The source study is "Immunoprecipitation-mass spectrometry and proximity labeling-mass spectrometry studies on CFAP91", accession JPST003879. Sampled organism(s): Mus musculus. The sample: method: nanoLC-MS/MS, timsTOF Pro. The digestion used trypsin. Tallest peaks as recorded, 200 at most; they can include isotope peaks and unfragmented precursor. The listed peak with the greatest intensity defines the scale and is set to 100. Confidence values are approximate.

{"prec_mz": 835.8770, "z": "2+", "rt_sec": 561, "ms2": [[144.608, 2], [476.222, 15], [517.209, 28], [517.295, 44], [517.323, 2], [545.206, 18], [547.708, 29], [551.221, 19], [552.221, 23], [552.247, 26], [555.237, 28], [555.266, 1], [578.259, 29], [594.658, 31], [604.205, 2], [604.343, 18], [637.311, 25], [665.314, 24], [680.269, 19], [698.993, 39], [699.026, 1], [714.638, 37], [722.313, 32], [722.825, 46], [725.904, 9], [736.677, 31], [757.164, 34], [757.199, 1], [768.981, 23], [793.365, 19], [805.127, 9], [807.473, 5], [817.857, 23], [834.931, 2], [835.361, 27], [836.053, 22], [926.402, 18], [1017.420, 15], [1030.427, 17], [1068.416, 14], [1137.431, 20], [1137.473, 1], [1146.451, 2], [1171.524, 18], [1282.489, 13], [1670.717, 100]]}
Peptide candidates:
#1 NIYC[Carbamidomethyl]LENC[Carbamidomethyl]SPVSSK, 90%
Chemical formula: C69H111N19O25S2
Monoisotopic mass: 1669.7440 Da
Precursor mass error: -2.7 ppm
Cleavages seen: 4 of 13
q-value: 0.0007
Protein match: Probable helicase senataxin (Setx, A2AKX3)
Residues: 632-645
Organism: Mus musculus
Order not fixed by the main ion series: N1-I2, Y3-C4, L5-E6, N7-S9, P10-K14
Peak labels: 517.295 = y5; 551.221 = b4; 552.247 = y10-NH3²⁺; 722.313 = y12²⁺; 793.365 = b6; 1137.431 = b9-NH3